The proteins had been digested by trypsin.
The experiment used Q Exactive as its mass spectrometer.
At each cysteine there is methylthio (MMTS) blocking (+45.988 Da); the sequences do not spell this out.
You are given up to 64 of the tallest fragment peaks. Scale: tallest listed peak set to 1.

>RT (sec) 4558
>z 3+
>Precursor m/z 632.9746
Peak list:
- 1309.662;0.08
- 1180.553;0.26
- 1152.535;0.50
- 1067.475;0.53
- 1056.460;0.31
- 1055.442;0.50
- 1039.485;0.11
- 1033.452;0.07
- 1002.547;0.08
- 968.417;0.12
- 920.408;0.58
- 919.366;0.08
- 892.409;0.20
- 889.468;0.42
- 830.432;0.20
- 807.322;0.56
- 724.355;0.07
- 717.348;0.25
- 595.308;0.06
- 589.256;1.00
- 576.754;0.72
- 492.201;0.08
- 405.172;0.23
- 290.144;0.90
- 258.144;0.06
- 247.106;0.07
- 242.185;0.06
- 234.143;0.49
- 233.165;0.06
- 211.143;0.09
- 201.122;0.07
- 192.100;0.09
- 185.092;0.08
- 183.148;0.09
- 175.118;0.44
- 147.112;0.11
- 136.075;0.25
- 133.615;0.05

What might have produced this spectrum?
YRDEENIFIKPSN[+0.9840]DR - firm, 99%

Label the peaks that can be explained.
175.118,y(1)
290.144,y(2)
405.172,y(3)
492.201,y(4)
589.256,y(5)
717.348,y(6)
830.432,y(7)
807.322,b(6)
920.408,b(7)
1067.475,b(8)
1180.553,b(9)
892.409,a(7)
1039.485,a(8)
185.092,internal PS
242.185,internal IK
136.075,imm. Y

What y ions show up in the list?
y1, y2, y3, y4, y5, y6 and y7.

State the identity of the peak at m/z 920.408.
The peak at m/z 920.408 is the ion b(7), which here means the first 7 residues (YRDEENI), charge 1+.

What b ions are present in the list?
b6, b7, b8 and b9.

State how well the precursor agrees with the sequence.
m/z calculated: 632.9744. Resulting error: +0.3 ppm.